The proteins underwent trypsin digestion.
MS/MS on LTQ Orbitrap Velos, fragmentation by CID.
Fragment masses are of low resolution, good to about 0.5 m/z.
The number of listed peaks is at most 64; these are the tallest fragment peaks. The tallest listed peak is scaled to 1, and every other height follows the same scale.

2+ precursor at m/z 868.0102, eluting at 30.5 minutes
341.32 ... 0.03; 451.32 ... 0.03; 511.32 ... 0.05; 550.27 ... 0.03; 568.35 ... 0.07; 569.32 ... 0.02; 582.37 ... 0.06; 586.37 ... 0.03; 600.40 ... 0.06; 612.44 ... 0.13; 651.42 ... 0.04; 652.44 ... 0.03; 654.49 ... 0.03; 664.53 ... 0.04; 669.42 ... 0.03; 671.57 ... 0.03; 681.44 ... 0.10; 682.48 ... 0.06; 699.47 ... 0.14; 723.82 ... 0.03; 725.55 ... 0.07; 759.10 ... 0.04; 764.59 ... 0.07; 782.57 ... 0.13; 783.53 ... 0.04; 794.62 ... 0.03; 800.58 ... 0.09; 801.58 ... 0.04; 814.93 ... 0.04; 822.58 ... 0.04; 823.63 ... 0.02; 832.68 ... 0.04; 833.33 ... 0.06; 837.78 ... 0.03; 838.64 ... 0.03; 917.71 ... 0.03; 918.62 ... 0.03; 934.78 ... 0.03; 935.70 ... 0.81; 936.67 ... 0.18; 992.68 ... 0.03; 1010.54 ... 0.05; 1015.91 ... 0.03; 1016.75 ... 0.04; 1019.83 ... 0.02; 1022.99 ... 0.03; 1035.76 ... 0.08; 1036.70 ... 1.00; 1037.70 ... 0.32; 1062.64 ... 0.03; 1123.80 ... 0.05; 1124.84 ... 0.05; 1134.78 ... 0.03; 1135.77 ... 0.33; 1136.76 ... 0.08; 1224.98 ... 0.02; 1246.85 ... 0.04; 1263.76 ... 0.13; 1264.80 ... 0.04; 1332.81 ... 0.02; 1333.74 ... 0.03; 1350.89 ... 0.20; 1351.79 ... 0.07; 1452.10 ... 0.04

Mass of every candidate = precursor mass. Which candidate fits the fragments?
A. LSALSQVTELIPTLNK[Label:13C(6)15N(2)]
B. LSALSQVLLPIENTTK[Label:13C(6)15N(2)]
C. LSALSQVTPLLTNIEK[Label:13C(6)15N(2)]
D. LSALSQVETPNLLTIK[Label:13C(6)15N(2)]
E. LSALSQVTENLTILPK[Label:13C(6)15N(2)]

Which one? C, LSALSQVTPLLTNIEK[Label:13C(6)15N(2)].

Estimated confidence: firm
Ion assignments: 1036.70 = y9; 935.70 = y8; 1135.77 = y10; 1037.70 = y9 M+1; 1350.89 = y12; 936.67 = y8 M+1; 699.47 = b7; 612.44 = y5; 782.57 = b8-H2O; 1263.76 = y11; 681.44 = b7-H2O; 800.58 = b8; 1136.76 = y10 M+1; 1351.79 = y12 M+1; 725.55 = y6; 582.37 = b6-H2O; 600.40 = b6; 511.32 = y4; 1123.80 = b11; 1010.54 = b10; 801.58 = b8 M+1; 1246.85 = y11-NH3; 1264.80 = y11 M+1; 992.68 = b10-H2O; 1333.74 = y12-NH3; 671.57 = a7; 917.71 = y8-H2O; 838.64 = y7; 1332.81 = y12-H2O